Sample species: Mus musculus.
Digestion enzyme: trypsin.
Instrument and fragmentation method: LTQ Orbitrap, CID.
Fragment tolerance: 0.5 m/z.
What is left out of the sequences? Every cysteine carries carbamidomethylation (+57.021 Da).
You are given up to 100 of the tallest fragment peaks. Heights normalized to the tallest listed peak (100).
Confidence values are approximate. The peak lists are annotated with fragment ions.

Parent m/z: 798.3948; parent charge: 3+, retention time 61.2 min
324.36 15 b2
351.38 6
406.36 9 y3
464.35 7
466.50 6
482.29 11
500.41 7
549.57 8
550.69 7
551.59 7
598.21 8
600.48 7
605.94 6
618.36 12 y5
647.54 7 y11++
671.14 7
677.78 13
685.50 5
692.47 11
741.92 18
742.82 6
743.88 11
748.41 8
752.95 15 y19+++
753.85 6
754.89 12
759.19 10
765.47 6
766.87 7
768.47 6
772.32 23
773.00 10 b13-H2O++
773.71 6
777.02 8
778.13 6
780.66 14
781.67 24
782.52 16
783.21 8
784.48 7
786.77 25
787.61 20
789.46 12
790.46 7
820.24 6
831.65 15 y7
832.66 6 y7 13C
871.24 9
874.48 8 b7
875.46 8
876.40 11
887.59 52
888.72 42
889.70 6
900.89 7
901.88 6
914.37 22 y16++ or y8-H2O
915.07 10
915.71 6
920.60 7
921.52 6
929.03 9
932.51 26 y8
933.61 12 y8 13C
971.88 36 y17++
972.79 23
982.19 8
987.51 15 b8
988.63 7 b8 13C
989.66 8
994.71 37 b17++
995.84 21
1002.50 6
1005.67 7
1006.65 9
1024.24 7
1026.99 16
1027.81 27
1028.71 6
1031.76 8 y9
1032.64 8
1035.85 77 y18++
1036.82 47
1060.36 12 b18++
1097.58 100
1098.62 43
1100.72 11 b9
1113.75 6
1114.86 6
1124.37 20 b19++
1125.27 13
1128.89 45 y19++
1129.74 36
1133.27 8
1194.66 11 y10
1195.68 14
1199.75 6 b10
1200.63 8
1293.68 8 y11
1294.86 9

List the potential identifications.
HWQDSGYLIVYVTGRPDMQK, probability 0.99

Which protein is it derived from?
Membrane-associated phosphatidylinositol transfer protein 1 (Pitpnm1, O35954), residues 1053 to 1072.

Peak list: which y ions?
y3, y5, y7, y8, y9, y10, y11, y17, y18 and y19.